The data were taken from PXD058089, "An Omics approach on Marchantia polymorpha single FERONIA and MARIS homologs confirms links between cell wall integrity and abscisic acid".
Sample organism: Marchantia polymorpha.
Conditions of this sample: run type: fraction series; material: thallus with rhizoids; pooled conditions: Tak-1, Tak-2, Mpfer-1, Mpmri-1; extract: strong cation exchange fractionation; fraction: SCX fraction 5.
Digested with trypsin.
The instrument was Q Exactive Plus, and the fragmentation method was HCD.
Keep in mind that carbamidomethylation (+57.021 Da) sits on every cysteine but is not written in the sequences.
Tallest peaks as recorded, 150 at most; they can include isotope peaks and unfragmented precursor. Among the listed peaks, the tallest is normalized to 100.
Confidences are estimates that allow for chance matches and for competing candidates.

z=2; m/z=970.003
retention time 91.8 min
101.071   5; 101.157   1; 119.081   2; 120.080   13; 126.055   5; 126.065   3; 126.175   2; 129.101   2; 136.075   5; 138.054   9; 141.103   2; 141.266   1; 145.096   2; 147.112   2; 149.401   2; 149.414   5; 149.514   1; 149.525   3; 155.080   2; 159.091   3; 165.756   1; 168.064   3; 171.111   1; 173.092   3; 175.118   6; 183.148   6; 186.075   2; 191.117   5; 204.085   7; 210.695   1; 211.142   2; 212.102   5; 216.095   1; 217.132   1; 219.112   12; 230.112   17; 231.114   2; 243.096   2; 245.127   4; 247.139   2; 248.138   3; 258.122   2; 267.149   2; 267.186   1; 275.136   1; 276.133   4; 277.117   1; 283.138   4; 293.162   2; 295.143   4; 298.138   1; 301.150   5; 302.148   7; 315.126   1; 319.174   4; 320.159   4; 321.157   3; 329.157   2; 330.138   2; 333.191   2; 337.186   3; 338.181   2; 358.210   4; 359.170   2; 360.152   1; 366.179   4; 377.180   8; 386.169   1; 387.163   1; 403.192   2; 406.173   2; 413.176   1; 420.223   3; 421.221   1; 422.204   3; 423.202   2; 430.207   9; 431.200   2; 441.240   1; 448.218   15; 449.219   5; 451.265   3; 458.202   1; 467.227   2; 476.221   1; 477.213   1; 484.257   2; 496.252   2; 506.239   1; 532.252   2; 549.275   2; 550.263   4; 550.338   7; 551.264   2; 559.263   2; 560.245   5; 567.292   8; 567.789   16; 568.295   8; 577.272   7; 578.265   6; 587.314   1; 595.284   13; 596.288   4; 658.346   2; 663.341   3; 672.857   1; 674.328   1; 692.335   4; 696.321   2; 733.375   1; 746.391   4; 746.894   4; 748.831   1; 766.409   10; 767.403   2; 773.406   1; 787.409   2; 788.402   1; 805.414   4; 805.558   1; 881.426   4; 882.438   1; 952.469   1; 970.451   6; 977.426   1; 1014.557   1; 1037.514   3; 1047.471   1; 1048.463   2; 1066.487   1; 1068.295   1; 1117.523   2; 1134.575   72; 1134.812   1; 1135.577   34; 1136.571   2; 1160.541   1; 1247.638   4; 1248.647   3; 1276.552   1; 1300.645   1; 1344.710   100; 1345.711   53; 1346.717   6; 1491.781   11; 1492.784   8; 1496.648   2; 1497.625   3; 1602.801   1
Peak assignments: y1 (175.118); y2 (338.181); y3 (451.265); y4 (550.338); y6 (766.409); y7 (881.426); y9 (1037.514); y10 (1134.575); y10 2+ (567.789); y12 (1344.710); y12 2+ (672.857); y13 (1491.781); y13 2+ (746.391); b2 (219.112); b3 (320.159); b4 (448.218); b5 (595.284); b6 (692.335); b7 (805.414); y2-NH3 (321.157); y14-NH3 (1602.801); b3-H2O (302.148); b4-H2O (430.207); b5-H2O (577.272); b5-NH3 (578.265); b6-H2O (674.328); b7-H2O (787.409); b7-NH3 (788.402); a2 (191.117); a4 (420.223); a5 (567.292); AT-CO internal (145.096); PG internal (155.080); AT internal (173.092); PI-CO internal (183.148); PI internal (211.142); TQ-H2O internal (212.102); FP-CO internal (217.132); TQ internal (230.112); FP internal (245.127); QF-CO internal (248.138); QF internal (276.133); ATQ-H2O internal (283.138); ATQ internal (301.150); FPI internal (358.210); TQF-H2O internal (359.170); TQF internal (377.180); imm. Q (101.071); imm. F (120.080); imm. Y (136.075); TQ internal iso1 (231.114); b4 iso1 (449.219); y10 2+ iso1 (568.295); b5 iso1 (596.288); y13 2+ iso1 (746.894); y10 iso1 (1135.577); y10 iso2 (1136.571); y12 iso1 (1345.711); y12 iso2 (1346.717); y13 iso1 (1492.784)
Proposed sequence: FATQFPIPGVDTDVLYR [very high, 99%]
Mods: none | Share of listed intensity explained: 74% | Backbone bonds with an ion: 13 of 16 | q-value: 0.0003 | From protein: Serine hydroxymethyltransferase (AXG93_3384s1890, A0A176WFM8) | Location: 517-533 | Measured neutral mass: 1937.991 Da | Residues the ladder does not order: F1-A2, G9-V10, T12-D13